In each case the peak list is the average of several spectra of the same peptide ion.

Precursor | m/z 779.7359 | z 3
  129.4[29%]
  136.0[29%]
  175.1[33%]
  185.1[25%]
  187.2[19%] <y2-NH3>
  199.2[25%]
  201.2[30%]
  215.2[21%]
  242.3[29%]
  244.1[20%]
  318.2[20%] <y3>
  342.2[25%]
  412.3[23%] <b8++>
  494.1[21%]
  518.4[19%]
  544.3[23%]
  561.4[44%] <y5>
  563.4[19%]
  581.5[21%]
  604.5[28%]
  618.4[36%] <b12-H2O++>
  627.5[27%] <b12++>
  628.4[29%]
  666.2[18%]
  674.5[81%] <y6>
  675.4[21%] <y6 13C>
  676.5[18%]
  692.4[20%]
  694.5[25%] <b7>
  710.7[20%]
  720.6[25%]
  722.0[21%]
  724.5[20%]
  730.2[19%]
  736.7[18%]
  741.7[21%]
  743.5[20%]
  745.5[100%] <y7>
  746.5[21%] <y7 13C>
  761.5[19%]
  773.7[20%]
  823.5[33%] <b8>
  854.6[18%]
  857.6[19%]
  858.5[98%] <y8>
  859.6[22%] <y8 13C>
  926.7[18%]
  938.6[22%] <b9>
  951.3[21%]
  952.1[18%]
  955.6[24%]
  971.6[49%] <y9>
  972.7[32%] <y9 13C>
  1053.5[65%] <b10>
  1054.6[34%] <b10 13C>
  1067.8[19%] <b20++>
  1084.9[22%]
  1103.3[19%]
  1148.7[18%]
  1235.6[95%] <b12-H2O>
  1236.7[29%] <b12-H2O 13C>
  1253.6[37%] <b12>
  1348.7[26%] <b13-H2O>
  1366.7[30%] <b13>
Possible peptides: {"HVGEASLEDDLSLIIALNENGK": "99%"}
Elemental formula: C100H165N27O37; Intensity explained: 54%; Bonds covered: 12 of 21; Residues the ladder does not order: H1-L7, L11-S12, N18-E19, G21-K22

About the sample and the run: The sample analysed here came from Zea mays. Method used for fragmentation: HCD. The fragment scans are low resolution (about ±0.5 m/z).